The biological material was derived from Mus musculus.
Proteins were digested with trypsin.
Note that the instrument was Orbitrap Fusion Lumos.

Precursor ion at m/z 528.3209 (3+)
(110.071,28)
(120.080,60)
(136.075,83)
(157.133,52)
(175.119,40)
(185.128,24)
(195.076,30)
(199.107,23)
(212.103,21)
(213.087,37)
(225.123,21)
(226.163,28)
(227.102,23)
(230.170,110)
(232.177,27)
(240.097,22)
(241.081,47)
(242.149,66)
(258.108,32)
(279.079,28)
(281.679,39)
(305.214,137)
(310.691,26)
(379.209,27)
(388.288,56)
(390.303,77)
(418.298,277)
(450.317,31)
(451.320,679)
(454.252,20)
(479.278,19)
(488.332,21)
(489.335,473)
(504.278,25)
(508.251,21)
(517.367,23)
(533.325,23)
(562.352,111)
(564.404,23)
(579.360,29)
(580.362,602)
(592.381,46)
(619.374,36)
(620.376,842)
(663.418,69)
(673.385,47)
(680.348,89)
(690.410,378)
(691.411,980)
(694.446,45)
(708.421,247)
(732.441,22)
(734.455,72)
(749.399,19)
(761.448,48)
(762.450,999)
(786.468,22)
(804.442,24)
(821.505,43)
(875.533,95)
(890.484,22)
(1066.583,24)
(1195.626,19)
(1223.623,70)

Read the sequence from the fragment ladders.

The 3+ precursor at m/z 528.3209 corresponds to a neutral mass of 1581.941 Da.

y series, C-terminal end first, starting from the mass of water plus a proton (19.018):
y1 451.320: +432.302 = K(+304.21)
y2 580.362: +129.042 = E
y3 708.421: +128.059 = Q
y4 821.505: +113.084 = L/I
Between the last y ion and the whole peptide (MH+): 761.44 = a gap (residues unknown)

Here is the b series, read from the N-terminus and starting from a proton (1.007):
b1 418.298: +417.291 = L/I with the terminal +304.21
b2 489.335: +71.037 = A
b3 620.376: +131.041 = M
b4 691.411: +71.035 = A
b5 762.450: +71.039 = A
b6 875.533: +113.083 = L/I
Subtracting water and the last b ion from MH+: 689.40 = a gap (residues unknown)

The peptide assignment is [TMTpro]-LAMAALQEK[TMTpro], for which the calculated mass is 1581.941 Da. These steps cannot tell L from I.

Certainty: 99%
Fragment annotation: 157.133: int AL-CO; 185.128: int AL; 226.163: y1++; 240.097: int QE-H2O; 242.149: int LQ; 258.108: int QE; 281.679: y2-H2O++; 305.214: intact tag; 390.303: a1; 418.298: b1; 451.320: y1; 489.335: b2; 562.352: y2-H2O; 580.362: y2; 592.381: a3; 620.376: b3; 663.418: a4; 690.410: y3-H2O; 691.411: b4; 708.421: y3; 734.455: a5; 762.450: b5; 821.505: y4; 875.533: b6